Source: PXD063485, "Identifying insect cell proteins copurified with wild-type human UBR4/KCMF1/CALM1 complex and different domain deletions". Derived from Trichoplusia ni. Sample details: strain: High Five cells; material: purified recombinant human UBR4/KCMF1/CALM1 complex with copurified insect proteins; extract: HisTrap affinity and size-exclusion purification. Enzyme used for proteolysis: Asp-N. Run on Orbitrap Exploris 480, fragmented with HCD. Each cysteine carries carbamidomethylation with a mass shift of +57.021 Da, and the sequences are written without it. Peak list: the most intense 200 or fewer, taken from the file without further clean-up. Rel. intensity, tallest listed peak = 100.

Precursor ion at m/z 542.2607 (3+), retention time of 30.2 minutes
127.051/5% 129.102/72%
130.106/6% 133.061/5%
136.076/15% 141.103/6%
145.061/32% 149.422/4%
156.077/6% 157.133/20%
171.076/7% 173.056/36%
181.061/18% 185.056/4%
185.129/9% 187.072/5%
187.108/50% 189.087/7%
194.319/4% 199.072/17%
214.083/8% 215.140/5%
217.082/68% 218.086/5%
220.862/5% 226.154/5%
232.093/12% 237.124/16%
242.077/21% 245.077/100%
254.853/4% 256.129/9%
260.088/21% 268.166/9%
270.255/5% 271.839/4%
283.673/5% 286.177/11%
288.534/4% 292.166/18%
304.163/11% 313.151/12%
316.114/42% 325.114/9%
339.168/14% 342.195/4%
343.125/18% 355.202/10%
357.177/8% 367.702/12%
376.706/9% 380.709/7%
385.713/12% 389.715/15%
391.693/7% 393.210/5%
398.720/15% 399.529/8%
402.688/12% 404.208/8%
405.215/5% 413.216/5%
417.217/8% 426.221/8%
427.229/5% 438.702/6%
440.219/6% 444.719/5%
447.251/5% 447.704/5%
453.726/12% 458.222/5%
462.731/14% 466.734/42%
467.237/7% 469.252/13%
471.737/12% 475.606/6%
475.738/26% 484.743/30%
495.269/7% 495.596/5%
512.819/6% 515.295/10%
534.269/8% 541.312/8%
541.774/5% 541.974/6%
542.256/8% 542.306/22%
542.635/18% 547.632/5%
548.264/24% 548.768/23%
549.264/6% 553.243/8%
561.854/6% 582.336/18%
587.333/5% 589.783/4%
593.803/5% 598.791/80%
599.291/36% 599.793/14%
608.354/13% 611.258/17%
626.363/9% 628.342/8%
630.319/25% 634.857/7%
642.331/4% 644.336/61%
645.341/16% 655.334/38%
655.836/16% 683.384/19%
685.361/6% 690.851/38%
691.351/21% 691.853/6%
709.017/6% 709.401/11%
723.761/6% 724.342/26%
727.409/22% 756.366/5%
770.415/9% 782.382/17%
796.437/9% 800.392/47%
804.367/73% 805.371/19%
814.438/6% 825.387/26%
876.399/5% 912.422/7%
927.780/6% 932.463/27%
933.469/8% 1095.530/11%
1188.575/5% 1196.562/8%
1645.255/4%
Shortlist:
1) DEAITYKCPKDRE - 99%
Modified residues: only the fixed ones
Chemical formula: C68H109N19O25S
Theoretical neutral mass: 1623.7563 Da
Precursor error: +2.5 ppm
Bond coverage: 8 of 12
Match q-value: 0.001
Neutral mass: 1623.760 Da
Cleavage: one end was not made by the enzyme
Fragment assignments: 245.077 [b(2)] | 598.791 [y(9)++] | 804.367 [y(6)] | 217.082 [a(2)] | 644.336 [y(5)] | 466.734 [y(7)++] | 316.114 [b(3)] | 655.334 [y(10)++] | 690.851 [y(11)++] | 599.291 [y(9)++ isotope] | 932.463 [y(7)] | 548.264 [y(8)++] | 548.768 [y(8)++ isotope] | 691.351 [y(11)++ isotope] | 805.371 [y(6) isotope] | 645.341 [y(5) isotope] | 655.836 [y(10)++ isotope] | 136.076 [imm. Y] | 599.793 [y(9)++ 2nd isotope] | 402.688 [y(6)++] | 1095.530 [y(8)] | 286.177 [internal AIT] | 304.163 [y(2)] | 268.166 [internal AIT-H2O] | 553.243 [internal TYKC] | 933.469 [y(7) isotope] | 542.256 [precursor+++] | 1196.562 [y(9)] | 467.237 [y(7)++ isotope] | 691.853 [y(11)++ 2nd isotope] | 393.210 [internal TYK] | 218.086 [a(2) isotope] | 1188.575 [b(10)-H2O] | 458.222 [y(7)-NH3++] | 589.783 [y(9)-H2O++]